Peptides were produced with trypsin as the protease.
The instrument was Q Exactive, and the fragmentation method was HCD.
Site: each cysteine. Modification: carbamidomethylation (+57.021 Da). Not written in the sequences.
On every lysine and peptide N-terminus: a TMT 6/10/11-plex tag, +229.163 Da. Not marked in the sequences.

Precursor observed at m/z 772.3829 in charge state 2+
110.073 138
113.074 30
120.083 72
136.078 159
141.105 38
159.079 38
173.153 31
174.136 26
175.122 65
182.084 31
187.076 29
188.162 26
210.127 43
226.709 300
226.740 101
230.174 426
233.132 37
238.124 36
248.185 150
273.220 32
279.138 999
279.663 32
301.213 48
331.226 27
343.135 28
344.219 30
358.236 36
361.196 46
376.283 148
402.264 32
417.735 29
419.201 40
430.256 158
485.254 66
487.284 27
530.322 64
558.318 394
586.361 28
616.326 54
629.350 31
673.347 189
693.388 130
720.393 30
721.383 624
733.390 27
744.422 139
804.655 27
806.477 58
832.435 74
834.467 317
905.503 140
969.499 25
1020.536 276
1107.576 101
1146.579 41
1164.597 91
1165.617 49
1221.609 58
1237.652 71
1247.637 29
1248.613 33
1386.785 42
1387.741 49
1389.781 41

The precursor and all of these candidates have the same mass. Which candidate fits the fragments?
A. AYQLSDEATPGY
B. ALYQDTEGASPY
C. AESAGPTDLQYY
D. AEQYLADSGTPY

D

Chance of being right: 0.99
Peak annotations: 136.08 -> Y immonium, 159.08 -> internal-GT, 182.08 -> y1, 187.08 -> internal-AD, 230.17 -> intact tag, 273.22 -> a1, 279.14 -> y2, 301.21 -> b1, 402.26 -> a2, 419.20 -> y4-H2O, 430.26 -> b2, 530.32 -> a3, 558.32 -> b3, 693.39 -> a4, 721.38 -> b4, 806.48 -> a5, 834.47 -> b5, 905.50 -> b6, 1020.54 -> b7, 1107.58 -> b8, 1146.58 -> b9-H2O, 1164.60 -> b9, 1165.62 -> b9 M+1, 1247.64 -> b10-H2O, 1248.61 -> b10-NH3